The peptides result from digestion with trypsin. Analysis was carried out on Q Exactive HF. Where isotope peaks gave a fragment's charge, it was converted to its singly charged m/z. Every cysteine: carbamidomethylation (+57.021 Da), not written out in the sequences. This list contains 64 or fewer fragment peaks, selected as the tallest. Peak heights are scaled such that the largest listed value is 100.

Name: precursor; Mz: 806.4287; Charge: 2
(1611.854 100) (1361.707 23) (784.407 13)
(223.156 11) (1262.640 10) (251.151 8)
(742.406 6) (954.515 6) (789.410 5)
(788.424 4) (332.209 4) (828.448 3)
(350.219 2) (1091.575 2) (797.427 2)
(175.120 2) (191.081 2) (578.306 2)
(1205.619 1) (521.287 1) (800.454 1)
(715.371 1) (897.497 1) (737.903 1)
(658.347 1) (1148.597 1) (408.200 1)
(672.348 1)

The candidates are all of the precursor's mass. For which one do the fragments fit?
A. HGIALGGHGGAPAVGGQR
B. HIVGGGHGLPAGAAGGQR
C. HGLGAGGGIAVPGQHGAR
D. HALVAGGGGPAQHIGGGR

Result: B, HIVGGGHGLPAGAAGGQR. Totals of matched b and y ions: 2 for A, 16 for B, 2 for C and 2 for D.

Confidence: 99%
Ion assignments: 175.120: y1; 223.156: a2; 251.151: b2; 332.209: b3-H2O; 350.219: b3; 521.287: b6; 658.347: b7; 715.371: b8; 737.903: y17^2; 784.407: y9; 797.427: p-H2O^2; 800.454: a9; 828.448: b9; 897.497: y10; 954.515: y11; 1091.575: y12; 1148.597: y13; 1205.619: y14; 1262.640: y15; 1361.707: y16; 1611.854: p